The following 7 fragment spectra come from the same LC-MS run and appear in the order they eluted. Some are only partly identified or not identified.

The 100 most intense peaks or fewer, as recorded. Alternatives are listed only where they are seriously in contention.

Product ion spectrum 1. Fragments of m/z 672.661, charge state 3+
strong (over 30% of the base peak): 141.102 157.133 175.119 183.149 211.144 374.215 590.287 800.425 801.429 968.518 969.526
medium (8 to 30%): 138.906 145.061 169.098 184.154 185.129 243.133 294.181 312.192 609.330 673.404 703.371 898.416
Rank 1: SGN(+0.98)GFDPLTSAPAPITDAQR, 90%
Calculated mass: 2014.9596 Da; Order not shown by the fragments: S1-G2, N3-A11, P12-A13, T16-D17, A18-Q19
Matched peaks: 141.102: internal AP-CO; 145.061: b2; 169.098: internal AP; 175.119: y1; 183.149: internal PL-CO; 184.154: internal PL-CO isotope; 211.144: internal PL; 294.181: internal PLT-H2O; 312.192: internal PLT; 374.215: y3; 590.287: y5; 703.371: y6; 800.425: y7; 801.429: y7 isotope; 968.518: y9; 969.526: y9 isotope

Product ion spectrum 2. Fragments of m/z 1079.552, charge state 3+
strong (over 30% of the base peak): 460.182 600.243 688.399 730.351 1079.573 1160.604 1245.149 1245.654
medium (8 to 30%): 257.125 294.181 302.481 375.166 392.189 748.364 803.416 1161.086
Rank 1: QAGYGASLPAPPVPDTAEQTIPRDDELASLR at M+1, 45%; or QAGYGASLPAPPVPDTAEQ(+0.98)TIPRDDELASLR, 15%; or another sequence or form, 40%
Matched peaks, taking the likeliest candidate: 257.125: b3; 294.181: internal PPV; 460.182: b5-NH3; 688.399: y6; 730.351: b8-H2O; 748.364: b8; 803.416: y7; 1160.604: y21++

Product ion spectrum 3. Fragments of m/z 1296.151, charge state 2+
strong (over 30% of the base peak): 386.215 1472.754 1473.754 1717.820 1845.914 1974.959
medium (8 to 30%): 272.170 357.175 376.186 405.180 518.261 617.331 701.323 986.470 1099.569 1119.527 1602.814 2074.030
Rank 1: LFDAAVEKDEPLYLWVAEDNPR at M+1, 90%
Calculated mass: 2589.2751 Da; Order not shown by the fragments: L1-D3, E7-E10, P11-Y13, W15-V16, A17-D19, P21-R22
Matched peaks: 272.170: y2; 357.175: internal DAAV; 376.186: b3; 386.215: y3; 405.180: internal FDAA; 518.261: b5; 617.331: b6; 701.323: y6; 986.470: y8; 1099.569: y9; 1472.754: y12; 1473.754: y12 isotope

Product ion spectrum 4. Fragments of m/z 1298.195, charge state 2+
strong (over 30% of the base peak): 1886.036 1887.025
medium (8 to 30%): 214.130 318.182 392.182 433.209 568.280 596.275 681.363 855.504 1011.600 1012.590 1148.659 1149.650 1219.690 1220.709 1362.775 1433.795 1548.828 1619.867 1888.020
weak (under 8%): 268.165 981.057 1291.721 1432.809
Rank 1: YDLFGIPAVADAAAAHGVTPAQAVLR at M+1, 90%
Calculated mass: 2593.3653 Da; Order not shown by the fragments: Y1-L3, F4-G5, P7-D11, G17-V18, T19-R26
Matched peaks: 268.165: internal GIP; 318.182: internal LFG; 392.182: b3; 433.209: internal DLFG; 568.280: a5; 596.275: b5; 855.504: y8; 1011.600: y10; 1148.659: y11; 1219.690: y12; 1432.809: y15; 1886.036: y20; 1887.025: y20 isotope; 1888.020: y20 2nd isotope

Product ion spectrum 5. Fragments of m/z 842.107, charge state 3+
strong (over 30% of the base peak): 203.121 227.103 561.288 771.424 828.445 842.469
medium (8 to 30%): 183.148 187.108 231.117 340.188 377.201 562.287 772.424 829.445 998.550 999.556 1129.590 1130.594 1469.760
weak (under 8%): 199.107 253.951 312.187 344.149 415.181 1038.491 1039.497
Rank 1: MVSFAFAGVQPEIM(+15.99)GIGPIPSTEK at M+2, 50%; or M(+15.99)VSFAFAGVQPEIMGIGPIPSTEK at M+2, 35%; or MVSFAFAGVQP(+15.99)EIMGIGPIPSTEK at M+2, 5%
Matched peaks, taking the likeliest candidate: 187.108: internal VS; 199.107: internal PE-CO; 203.121: a2; 227.103: internal PE; 231.117: b2; 340.188: internal PEI; 377.201: y3; 415.181: internal PSTE; 561.288: y5; 562.287: y5 isotope; 771.424: y7; 772.424: y7 isotope; 828.445: y8; 829.445: y8 isotope; 998.550: y10; 999.556: y10 isotope

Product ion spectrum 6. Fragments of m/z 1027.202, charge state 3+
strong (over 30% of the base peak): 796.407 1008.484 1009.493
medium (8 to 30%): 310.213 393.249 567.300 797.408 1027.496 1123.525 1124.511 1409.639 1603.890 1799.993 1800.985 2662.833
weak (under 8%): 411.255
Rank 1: DGVPVITIEQLIAHLNEIDPDGATPSAHR at M+1, 55%; or another sequence or form, 45%
Matched peaks: 310.213: internal PVI; 567.300: y5; 796.407: y8; 797.408: y8 isotope; 1008.484: y10; 1009.493: y10 isotope; 1123.525: y11

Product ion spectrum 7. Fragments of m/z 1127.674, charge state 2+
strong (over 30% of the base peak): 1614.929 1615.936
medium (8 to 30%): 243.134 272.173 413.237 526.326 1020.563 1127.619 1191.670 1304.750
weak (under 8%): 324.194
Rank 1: ELVALLPTLLGLGAGDIVVHPR at M+1, 90%
Calculated mass: 2252.3256 Da; Order not shown by the fragments: E1-L2, V3-A4, P7-L12, G13-H20, P21-R22
Matched peaks: 243.134: b2; 272.173: y2; 324.194: b3-H2O; 413.237: b4; 526.326: b5; 1020.563: y10; 1614.929: y16; 1615.936: y16 isotope

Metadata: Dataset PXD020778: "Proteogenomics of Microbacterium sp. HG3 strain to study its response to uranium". The analysed material came from Microbacterium sp. Conditions of this sample: strain: HG3. Protease: trypsin. MS instrument: Q Exactive HF.